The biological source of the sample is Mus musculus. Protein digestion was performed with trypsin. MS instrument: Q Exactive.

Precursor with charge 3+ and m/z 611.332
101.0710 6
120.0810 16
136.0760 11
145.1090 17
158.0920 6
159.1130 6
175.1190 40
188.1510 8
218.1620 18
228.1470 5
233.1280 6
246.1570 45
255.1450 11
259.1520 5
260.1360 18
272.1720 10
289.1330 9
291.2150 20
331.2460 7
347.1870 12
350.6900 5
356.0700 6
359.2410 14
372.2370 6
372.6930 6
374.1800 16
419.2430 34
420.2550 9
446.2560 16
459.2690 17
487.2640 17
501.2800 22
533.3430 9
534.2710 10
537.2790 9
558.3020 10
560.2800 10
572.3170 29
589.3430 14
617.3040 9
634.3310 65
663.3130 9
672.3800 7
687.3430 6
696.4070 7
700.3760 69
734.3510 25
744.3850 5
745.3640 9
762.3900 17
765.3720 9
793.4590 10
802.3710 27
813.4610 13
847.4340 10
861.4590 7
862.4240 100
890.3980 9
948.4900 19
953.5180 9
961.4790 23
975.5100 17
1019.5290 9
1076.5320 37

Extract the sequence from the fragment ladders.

Since the precursor at m/z 611.332 has charge 3+, its neutral mass is 1830.974 Da.

y fragments, read from the C-terminus, starting with one water and one proton (19.018):
y1 175.1190: +156.1012 = R
y? 537.2790: +362.1600 = residues not identified by this step
y? 634.3310: +97.0520 = P
y? 762.3900: +128.0590 = Q
y? 861.4590: +99.0690 = V
y? 948.4900: +87.0310 = S
y? 1019.5290: +71.0390 = A
Last y ion to whole peptide (MH+): 812.45 = residues not identified by this step

b ladder, starting at 1.007 for a proton, read from the N-terminus:
b1 259.1520: +258.1447 = N with the terminal +144.10
b2 372.2370: +113.0850 = L/I
b3 501.2800: +129.0430 = E
b4 572.3170: +71.0370 = A
b5 700.3760: +128.0590 = Q
b6 813.4610: +113.0850 = L/I

That gives [iTRAQ4plex]-NLEAQLASVQP[362.1600]R; these steps do not settle the rest. Any L could be I.

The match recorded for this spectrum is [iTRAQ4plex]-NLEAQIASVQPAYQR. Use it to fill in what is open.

AYQ accounts for the 362.1600 gap (calc. 362.159).
Whole peptide: calculated 1830.971 Da, measured 1830.974.

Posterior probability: 99%
Interpreted peaks: [(175.12, "y1"), (537.28, "y4"), (634.33, "y5"), (762.39, "y6"), (861.46, "y7"), (948.49, "y8"), (1019.53, "y9"), (259.15, "b1"), (372.24, "b2"), (501.28, "b3"), (572.32, "b4"), (700.38, "b5"), (813.46, "b6"), (158.09, "y1-17"), (617.30, "y5-17"), (745.36, "y6-17"), (558.30, "y10-17(2+)"), (953.52, "b8-18"), (672.38, "a5"), (101.07, "immonium Q"), (136.08, "immonium Y"), (145.11, "intact tag")]